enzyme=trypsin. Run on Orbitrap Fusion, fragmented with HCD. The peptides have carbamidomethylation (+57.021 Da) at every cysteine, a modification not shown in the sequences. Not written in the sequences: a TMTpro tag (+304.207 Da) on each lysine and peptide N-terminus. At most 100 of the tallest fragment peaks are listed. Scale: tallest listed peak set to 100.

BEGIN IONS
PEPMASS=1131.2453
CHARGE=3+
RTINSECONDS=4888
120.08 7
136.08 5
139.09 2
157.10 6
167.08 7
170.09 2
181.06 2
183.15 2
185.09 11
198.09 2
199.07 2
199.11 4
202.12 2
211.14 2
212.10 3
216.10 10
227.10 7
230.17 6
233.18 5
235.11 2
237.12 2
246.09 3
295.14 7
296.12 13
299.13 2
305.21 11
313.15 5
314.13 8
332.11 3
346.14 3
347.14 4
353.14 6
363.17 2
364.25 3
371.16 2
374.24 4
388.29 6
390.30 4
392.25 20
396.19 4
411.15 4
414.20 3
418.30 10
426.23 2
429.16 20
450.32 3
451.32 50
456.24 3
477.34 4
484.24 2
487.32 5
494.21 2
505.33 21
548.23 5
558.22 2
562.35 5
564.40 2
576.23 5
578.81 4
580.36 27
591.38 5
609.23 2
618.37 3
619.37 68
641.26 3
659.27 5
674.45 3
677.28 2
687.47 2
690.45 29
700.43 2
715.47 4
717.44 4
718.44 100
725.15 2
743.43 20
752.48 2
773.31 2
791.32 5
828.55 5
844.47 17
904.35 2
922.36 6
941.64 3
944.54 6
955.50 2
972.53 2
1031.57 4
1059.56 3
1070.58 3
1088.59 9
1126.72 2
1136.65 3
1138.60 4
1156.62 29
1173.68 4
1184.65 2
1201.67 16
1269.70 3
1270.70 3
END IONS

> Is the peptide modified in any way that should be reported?
None.

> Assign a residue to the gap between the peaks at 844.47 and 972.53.
That is a gap of 128.06, so it matches glutamine (Q) (residue mass 128.06).

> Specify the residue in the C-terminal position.
Lysine (K)

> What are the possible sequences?
SINVPESGLPSEDFTNMLPSQTYEK - 0.99

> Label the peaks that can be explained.
120.08 = F immonium, 136.08 = Y immonium, 157.10 = internal PS-CO, 167.08 = internal PS-H2O, 183.15 = internal LP-CO, 185.09 = internal PS, 198.09 = internal TN-H2O, 199.11 = internal PE-CO, 211.14 = internal LP, 216.10 = internal TN, 227.10 = internal PE, 246.09 = internal NM, 295.14 = internal PSQ-H2O, 296.12 = internal PES-H2O, 305.21 = tag ion, 313.15 = internal PSQ, 314.13 = internal PES, 332.11 = internal SED, 347.14 = internal TNM, 363.17 = internal FTN, 364.25 = a1, 371.16 = internal PESG, 392.25 = b1, 414.20 = internal PSQT, 426.23 = internal LPSQ, 429.16 = internal PSED, 451.32 = y1, 477.34 = a2, 484.24 = internal PESGL, 487.32 = b2-H2O, 494.21 = internal FTNM, 505.33 = b2, 562.35 = y2-H2O, 576.23 = internal PSEDF, 578.81 = y7++, 580.36 = y2, 591.38 = a3, 619.37 = b3, 677.28 = internal PSEDFT, 690.45 = a4, 700.43 = b4-H2O, 718.44 = b4, 743.43 = y3, 844.47 = y4, 944.54 = b6, 955.50 = y5-NH3, 972.53 = y5, 1031.57 = b7, 1059.56 = y6, 1070.58 = b8-H2O, 1088.59 = b8, 1138.60 = y7-H2O, 1156.62 = y7, 1173.68 = a9, 1184.65 = b9-NH3, 1201.67 = b9, 1269.70 = y8, 1270.70 = y8 M+1

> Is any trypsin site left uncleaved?
None.

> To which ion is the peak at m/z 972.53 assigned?
That's y5 at m/z 972.53, in other words the last 5 residues (QTYEK), charge 1+.

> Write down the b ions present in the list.
b1, b2, b3, b4, b6, b7, b8 and b9.

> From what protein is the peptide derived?
Rho guanine nucleotide exchange factor 33 (Arhgef33, A0ABK0L5X8), residues 150 to 174; the same sequence is also encoded elsewhere (other genes: 1).